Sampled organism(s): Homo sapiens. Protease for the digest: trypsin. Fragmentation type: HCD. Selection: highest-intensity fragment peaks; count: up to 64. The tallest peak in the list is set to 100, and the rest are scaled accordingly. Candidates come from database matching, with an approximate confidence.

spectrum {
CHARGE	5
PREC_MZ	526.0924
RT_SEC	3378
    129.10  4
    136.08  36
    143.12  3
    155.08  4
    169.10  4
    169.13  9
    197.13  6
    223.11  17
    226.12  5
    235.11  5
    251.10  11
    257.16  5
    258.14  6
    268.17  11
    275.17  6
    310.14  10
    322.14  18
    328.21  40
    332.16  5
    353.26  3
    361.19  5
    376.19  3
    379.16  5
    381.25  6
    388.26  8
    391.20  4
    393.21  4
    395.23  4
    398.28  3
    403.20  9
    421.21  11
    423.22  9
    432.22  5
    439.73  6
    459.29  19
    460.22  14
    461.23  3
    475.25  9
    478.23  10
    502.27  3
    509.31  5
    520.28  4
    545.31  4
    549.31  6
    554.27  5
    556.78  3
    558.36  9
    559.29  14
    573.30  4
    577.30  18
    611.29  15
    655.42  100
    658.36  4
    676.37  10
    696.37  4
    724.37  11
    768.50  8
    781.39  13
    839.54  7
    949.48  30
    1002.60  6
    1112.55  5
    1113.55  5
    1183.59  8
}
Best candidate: SYAVVGVPPDIMGIGPAYAIPVALQK (confidence 0.99)
Mods: none
Calculated mass: 2625.4240 Da
Precursor mass error: +0.6 ppm
Source protein: 3-ketoacyl-CoA thiolase, peroxisomal (ACAA1, P09110)
Marked peaks: 129.10 y1-H2O | 136.08 Imm-Y | 155.08 internal-GP | 169.10 internal-PA | 169.13 internal-VP-CO | 197.13 internal-VP | 223.11 a2 | 226.12 internal-GPA | 235.11 internal-YA | 251.10 b2 | 257.16 y2-H2O | 258.14 y2-NH3 | 268.17 internal-IGP | 275.17 y2 | 310.14 internal-PPD | 322.14 b3 | 328.21 y6++ | 332.16 internal-PAY | 381.25 internal-AIPV | 388.26 y3 | 393.21 a4 | 403.20 b4-H2O | 421.21 b4 | 423.22 internal-PPDI | 459.29 y4 | 502.27 b5-H2O | 509.31 internal-PVALQ | 520.28 b5 | 549.31 a6 | 554.27 internal-PPDIM | 558.36 y5 | 559.29 b6-H2O | 577.30 b6 | 611.29 internal-PPDIMG | 655.42 y6 | 658.36 b7-H2O | 676.37 b7 | 768.50 y7 | 839.54 y8 | 1002.60 y9